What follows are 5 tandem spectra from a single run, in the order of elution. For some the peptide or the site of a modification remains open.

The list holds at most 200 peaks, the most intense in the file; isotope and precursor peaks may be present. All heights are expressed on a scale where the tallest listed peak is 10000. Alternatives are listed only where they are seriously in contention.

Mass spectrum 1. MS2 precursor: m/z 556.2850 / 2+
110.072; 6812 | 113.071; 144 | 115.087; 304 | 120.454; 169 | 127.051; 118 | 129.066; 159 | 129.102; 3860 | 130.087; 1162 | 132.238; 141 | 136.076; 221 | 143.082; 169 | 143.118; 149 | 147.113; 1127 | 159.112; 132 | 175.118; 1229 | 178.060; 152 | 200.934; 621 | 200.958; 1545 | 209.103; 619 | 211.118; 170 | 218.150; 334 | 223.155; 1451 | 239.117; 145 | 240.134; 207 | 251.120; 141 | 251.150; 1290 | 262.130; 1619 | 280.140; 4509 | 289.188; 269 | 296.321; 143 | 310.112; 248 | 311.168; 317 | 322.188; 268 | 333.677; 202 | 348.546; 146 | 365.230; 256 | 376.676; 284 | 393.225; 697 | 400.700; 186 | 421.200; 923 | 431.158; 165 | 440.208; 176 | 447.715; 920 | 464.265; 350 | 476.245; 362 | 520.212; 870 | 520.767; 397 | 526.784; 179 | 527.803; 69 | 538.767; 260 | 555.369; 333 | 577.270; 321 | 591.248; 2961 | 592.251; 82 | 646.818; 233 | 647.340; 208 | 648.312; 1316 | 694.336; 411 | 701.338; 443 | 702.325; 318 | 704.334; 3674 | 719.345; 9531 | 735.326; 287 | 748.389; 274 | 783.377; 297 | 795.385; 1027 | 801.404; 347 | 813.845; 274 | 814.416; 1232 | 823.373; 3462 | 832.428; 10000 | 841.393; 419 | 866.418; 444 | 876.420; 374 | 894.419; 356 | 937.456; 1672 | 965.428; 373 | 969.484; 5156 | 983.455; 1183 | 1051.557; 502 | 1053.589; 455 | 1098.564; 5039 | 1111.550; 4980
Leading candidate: unidentified

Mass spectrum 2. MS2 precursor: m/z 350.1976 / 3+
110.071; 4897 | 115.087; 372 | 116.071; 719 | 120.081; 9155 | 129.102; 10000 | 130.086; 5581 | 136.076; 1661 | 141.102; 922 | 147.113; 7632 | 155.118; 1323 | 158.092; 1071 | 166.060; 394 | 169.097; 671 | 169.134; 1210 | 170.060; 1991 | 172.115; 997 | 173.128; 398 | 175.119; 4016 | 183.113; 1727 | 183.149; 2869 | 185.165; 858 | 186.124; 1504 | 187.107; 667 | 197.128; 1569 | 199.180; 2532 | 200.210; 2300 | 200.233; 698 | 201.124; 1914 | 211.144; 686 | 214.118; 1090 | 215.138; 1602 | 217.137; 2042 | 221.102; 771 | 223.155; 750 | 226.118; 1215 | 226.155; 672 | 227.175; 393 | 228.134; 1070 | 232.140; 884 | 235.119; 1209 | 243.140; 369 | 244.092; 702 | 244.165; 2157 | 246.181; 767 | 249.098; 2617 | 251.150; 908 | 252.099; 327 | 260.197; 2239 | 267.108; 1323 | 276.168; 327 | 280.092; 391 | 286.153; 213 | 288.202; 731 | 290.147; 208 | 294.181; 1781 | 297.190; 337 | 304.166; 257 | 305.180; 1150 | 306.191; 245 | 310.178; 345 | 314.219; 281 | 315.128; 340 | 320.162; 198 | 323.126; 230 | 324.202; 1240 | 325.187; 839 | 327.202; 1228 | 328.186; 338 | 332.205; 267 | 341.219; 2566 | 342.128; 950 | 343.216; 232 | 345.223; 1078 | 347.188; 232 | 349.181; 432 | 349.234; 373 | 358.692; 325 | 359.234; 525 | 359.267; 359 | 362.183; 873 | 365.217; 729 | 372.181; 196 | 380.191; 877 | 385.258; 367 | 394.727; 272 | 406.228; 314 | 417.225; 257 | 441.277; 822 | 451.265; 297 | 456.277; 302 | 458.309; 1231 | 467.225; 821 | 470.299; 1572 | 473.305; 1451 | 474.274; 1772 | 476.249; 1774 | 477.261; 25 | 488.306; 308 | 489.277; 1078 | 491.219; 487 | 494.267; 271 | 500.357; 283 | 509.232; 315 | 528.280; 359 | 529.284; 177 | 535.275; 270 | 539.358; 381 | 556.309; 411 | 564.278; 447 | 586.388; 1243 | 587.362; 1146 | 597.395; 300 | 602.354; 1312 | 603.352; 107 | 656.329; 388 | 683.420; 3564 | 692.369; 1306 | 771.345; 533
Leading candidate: KNVVDQAFK
Match confidence: 75%
Peak annotations: 120.081 [immonium F], 129.102 [y1-18], 130.086 [y1-17], 147.113 [y1], 183.113 [y3^2+], 226.118 [b2-17], 276.168 [y2-18], 294.181 [y2], 314.219 [a3], 315.128 [DQA internal], 324.202 [b3-18], 325.187 [b3-17], 365.217 [y3], 441.277 [b4], 476.249 [y4-17], 556.309 [b5]

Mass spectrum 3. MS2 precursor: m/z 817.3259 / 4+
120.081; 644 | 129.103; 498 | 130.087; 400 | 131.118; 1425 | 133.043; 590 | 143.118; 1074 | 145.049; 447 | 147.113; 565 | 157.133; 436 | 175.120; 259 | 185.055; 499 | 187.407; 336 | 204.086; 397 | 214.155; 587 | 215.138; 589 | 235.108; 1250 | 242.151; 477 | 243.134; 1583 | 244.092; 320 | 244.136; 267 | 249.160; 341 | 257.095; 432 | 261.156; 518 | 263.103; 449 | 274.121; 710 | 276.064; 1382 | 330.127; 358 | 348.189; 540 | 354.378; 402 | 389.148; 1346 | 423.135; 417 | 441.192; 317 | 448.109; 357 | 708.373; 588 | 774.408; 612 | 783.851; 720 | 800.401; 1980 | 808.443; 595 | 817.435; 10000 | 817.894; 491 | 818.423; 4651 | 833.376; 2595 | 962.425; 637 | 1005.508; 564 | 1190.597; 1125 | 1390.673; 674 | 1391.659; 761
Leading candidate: LC[Carbamidomethyl]DFADDC[Carbamidomethyl]GDSSDELGC[Carbamidomethyl]HHNKPC[Carbamidomethyl]LDSNK
Match confidence: 90%
Monoisotopic mass: 3265.2805 Da; Error: -1.8 ppm; Explained intensity: 22%; From protein: Low-density lipoprotein receptor-related protein 2 isoform X1 (LOC552358, A0A7M7MMM4); Residues: 3973-4000; Order not shown by the fragments: L1-C2, F4-S12, D13-L15, G16-K21, P22-D25
Peak annotations: 120.081 [immonium F], 129.103 [y1-18], 130.087 [y1-17], 133.043 [immonium C(cam)], 147.113 [y1], 261.156 [y2], 274.121 [b2], 348.189 [y3], 389.148 [b3], 423.135 [C[Carbamidomethyl]DF internal], 783.851 [y13^2+], 833.376 [y7], 962.425 [y16^2+]

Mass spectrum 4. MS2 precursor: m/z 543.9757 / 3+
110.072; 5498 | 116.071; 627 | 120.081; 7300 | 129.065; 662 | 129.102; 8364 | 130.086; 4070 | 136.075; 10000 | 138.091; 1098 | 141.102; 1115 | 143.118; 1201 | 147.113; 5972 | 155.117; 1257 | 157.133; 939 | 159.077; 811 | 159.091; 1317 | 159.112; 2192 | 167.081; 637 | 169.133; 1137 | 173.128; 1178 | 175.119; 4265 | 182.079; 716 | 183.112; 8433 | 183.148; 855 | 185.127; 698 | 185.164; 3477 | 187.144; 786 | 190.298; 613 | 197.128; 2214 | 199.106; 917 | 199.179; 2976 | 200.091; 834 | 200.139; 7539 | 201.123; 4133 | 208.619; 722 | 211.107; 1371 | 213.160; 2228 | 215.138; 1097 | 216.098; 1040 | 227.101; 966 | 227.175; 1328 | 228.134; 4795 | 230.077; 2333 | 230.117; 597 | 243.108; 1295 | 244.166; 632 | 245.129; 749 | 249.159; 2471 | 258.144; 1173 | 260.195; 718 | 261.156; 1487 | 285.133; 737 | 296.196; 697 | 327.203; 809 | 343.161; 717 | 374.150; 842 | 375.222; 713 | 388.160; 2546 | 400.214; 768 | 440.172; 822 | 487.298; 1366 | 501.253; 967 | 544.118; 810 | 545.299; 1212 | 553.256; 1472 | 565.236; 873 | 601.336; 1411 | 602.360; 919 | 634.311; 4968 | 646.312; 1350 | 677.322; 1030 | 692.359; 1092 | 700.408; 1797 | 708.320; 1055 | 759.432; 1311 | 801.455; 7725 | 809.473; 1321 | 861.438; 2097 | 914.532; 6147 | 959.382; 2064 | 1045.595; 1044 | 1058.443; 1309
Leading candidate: not identified

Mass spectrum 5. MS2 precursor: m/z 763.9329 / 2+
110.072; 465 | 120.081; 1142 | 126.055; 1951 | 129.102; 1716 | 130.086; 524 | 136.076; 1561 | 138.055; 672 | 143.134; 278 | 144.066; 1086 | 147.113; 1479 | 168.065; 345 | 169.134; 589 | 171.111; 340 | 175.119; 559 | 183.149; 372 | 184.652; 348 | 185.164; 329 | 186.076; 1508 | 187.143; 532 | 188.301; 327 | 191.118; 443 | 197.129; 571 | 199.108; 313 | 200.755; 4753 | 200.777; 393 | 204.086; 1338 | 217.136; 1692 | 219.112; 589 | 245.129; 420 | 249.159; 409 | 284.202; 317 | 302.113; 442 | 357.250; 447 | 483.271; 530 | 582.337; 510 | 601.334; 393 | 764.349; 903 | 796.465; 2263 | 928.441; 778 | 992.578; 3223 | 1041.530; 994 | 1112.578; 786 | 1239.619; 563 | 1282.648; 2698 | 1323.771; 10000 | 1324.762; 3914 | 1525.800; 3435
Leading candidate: unassigned

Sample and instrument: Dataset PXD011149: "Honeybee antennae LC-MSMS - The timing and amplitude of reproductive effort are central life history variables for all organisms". Species: Apis mellifera. The study asks why honey bees selected for royal jelly production raise far more queens, focusing on sensory differences in nurse bees. Antennal proteomes of nurse bees from unselected Italian bees and royal jelly bees (3 colonies each) were compared by label-free quantification. Nurse bee antennae homogenized in liquid nitrogen, urea/thiourea/CHAPS lysis, trypsin digestion, high pH reversed-phase fractionation into 7 fractions; nano-LC-MS/MS on Q Exactive HF with EASY-nLC 1200; label-free quantification in PEAKS. The digesting enzyme was trypsin.